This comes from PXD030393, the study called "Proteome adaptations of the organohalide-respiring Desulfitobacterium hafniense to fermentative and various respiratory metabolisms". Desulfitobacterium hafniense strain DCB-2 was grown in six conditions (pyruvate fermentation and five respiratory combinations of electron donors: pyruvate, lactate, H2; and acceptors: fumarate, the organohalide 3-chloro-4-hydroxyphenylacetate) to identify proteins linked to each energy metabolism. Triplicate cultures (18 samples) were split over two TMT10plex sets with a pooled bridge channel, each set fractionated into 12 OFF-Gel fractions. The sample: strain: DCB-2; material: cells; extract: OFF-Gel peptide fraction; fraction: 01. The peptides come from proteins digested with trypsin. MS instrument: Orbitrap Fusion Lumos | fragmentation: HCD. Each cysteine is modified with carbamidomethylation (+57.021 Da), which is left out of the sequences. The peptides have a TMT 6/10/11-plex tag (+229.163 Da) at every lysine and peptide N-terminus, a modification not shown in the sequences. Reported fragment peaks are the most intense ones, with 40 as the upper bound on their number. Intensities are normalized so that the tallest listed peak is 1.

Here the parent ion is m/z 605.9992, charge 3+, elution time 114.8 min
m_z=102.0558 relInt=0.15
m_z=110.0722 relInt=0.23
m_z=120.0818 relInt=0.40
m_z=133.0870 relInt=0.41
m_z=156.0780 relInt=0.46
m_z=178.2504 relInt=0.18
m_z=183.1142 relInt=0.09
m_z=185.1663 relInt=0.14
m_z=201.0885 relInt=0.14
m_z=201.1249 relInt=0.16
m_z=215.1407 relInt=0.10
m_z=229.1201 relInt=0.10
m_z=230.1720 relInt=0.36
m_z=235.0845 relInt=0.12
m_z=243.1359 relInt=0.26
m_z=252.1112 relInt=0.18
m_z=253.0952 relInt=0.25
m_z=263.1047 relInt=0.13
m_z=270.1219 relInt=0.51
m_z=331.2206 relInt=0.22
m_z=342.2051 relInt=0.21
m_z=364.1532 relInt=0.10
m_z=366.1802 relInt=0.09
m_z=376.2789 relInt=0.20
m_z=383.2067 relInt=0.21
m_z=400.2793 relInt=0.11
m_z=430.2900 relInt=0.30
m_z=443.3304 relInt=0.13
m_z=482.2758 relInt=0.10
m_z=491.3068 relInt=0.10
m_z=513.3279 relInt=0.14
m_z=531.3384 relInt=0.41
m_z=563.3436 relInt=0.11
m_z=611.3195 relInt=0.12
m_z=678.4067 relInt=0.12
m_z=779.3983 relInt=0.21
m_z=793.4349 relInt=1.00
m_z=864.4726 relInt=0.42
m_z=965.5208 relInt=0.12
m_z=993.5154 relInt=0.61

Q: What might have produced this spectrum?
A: TVTFDAEVLEVINH
Posterior probability: 99%

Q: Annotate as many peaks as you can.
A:
102.0558  imm E
110.0722  imm H
120.0818  imm F
156.0780  y1
183.1142  internal-VT-H2O
201.0885  internal-AE
201.1249  internal-VT
215.1407  internal-LE-CO
229.1201  internal-EV
230.1720  intact tag
243.1359  internal-LE
252.1112  y2-H2O
253.0952  y2-NH3
263.1047  internal-FD
270.1219  y2
331.2206  b1
342.2051  internal-EVL
364.1532  internal-TFD
366.1802  y3-NH3
383.2067  y3
430.2900  b2
482.2758  y4
513.3279  b3-H2O
531.3384  b3
611.3195  y5
678.4067  b4
793.4349  b5
864.4726  b6
965.5208  a7
993.5154  b7

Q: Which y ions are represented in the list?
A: y1, y2, y3, y4 and y5.

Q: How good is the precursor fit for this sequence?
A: The deviation from the calculated m/z of 605.9945 is +7.7 ppm.

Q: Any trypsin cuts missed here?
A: There are none.